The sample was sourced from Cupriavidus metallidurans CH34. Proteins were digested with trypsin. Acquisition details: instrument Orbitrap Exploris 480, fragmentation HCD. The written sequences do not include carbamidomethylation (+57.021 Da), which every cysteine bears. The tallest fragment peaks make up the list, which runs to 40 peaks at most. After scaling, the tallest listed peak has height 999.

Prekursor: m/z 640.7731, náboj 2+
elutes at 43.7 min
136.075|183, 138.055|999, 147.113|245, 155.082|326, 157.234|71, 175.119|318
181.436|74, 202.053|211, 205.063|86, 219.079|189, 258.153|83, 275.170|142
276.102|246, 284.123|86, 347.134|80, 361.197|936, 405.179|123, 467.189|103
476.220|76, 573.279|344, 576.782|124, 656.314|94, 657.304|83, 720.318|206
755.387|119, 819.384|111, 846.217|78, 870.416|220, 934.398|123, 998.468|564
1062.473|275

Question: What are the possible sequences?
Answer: AM(+15.99)GADVM(+15.99)PDWR [very high]

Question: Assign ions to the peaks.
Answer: y1 (175.119), y2 (361.197), y3 (476.220), y4 (573.279), y5 (720.318), y6 (819.384), y7 (934.398), y9 (1062.473), b2 (219.079), b3 (276.102), b4 (347.134), y5-CH4SO (656.314), y6-CH4SO (755.387), y7-CH4SO (870.416), y9-CH4SO (998.468), b2-CH4SO (155.082), M(+15.99)G internal (205.063)

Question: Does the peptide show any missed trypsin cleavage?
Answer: No site was missed.

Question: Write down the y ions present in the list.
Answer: y1, y2, y3, y4, y5, y6, y7 and y9.